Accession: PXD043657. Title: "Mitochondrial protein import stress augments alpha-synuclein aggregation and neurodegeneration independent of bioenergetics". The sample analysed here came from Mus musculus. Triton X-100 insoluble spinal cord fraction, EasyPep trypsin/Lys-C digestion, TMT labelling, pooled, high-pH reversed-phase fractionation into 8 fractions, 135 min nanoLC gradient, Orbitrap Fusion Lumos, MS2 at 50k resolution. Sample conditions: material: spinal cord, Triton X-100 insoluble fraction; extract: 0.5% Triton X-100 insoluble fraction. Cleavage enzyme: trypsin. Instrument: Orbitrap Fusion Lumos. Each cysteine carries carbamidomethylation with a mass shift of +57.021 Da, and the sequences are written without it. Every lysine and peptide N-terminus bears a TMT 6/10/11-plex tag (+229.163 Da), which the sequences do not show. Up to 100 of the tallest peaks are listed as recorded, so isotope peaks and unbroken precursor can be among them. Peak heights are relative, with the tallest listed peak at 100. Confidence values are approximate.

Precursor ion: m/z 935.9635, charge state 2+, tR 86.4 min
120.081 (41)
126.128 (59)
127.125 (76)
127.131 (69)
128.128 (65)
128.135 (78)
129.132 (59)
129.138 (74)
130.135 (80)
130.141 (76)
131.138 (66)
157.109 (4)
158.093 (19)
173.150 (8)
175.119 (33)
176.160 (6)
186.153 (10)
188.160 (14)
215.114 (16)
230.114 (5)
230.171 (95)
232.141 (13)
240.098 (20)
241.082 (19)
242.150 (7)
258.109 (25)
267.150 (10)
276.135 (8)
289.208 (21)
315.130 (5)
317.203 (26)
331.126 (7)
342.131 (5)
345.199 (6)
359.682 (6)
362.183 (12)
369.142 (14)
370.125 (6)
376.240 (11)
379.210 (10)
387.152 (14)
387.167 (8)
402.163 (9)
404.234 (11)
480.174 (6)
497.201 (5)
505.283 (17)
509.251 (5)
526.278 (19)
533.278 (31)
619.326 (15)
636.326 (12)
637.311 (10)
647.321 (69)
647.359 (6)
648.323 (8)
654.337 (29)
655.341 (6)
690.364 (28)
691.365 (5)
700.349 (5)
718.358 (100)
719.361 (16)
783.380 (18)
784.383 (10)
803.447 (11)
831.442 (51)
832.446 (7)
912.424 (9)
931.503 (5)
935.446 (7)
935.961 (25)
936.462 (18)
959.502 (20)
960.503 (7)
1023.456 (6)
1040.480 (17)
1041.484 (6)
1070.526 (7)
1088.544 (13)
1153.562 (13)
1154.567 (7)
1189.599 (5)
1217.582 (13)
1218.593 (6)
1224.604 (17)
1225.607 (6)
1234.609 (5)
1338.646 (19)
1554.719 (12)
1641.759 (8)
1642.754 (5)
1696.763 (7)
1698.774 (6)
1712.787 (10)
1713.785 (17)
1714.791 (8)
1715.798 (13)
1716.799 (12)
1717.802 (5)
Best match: SSENAIQEEQFFGR
Estimated confidence: 0.99
PTMs: only the fixed ones
Chemical formula: C78[13C]4H124N21[15N]O28
Calculated mass: 1869.9060 Da
Cleavages seen: 13 of 13
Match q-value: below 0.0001
Source protein: Phospholipase D1 (Pld1, Q9Z280)
Residues: 166-179
Taxon: Mus musculus
Stretches of unproven order: none
Ions assigned:
y(1): 175.12
y(2): 232.14
y(3): 379.21
y(4): 526.28
y(5): 654.34
y(6): 783.38
y(7): 912.42
y(8): 1040.48
y(9): 1153.56
y(10): 1224.60
y(11): 1338.65
y(13): 1554.72
b(1): 317.20
b(2): 404.23
b(3): 533.28
b(4): 647.32
b(5): 718.36
b(6): 831.44
b(7): 959.50
b(8): 1088.54
b(9): 1217.58
y(1)-H2O: 157.11
y(1)-NH3: 158.09
y(2)-NH3: 215.11
y(3)-NH3: 362.18
y(4)-NH3: 509.25
y(5)-NH3: 637.31
y(8)-NH3: 1023.46
b(5)-H2O: 700.35
b(8)-H2O: 1070.53
a(1): 289.21
a(2): 376.24
a(3): 505.28
a(4): 619.33
a(5): 690.36
a(6): 803.45
a(7): 931.50
a(9): 1189.60
prec++: 935.96
internal QE-CO: 230.11
internal QE-H2O: 240.10
internal IQ: 242.15
internal QE: 258.11
internal QF: 276.14
internal ENA: 315.13
internal SEN: 331.13
internal QEE-H2O: 369.14
internal QEE: 387.15
internal SENA: 402.16
imm F: 120.08
intact tag: 230.17
reporter ion: 126.13
reporter ion: 127.13
reporter ion: 127.13
reporter ion: 128.13
reporter ion: 128.14
reporter ion: 129.13
reporter ion: 129.14
reporter ion: 130.14
reporter ion: 130.14
reporter ion: 131.14
b(4) isotope: 648.32
y(5) isotope: 655.34
a(5) isotope: 691.37
b(5) isotope: 719.36
y(6) isotope: 784.38
b(6) isotope: 832.45
prec++ isotope: 936.46
b(7) isotope: 960.50
y(8) isotope: 1041.48
y(9) isotope: 1154.57
b(9) isotope: 1218.59
y(10) isotope: 1225.61